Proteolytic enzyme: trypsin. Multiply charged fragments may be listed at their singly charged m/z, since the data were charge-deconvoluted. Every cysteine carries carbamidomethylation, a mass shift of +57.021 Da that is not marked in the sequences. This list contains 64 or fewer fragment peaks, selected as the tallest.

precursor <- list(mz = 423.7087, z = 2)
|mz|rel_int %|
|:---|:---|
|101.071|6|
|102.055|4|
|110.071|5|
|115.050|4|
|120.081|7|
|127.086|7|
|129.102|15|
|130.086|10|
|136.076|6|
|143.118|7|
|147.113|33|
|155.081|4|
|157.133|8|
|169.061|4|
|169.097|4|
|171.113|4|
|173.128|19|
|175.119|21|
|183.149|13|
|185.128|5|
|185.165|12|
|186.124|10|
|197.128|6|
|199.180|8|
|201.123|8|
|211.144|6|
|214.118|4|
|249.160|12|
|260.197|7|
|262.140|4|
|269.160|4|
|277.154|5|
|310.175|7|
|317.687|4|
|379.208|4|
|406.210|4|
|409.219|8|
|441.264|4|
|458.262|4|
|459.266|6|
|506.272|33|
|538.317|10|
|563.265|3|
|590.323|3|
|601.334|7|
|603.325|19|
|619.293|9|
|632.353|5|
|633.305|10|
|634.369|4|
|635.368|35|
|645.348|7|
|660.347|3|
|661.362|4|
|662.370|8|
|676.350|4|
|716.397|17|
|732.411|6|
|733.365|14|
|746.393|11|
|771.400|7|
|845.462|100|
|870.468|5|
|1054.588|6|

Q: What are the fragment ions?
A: y1 at 175.119, y3 at 409.219, y4 at 506.272, y5 at 603.325, y6 at 660.347, b2-18 at 169.061, a1 at 102.055, immonium F at 120.081

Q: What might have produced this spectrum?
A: EGGPPSFR (0.99)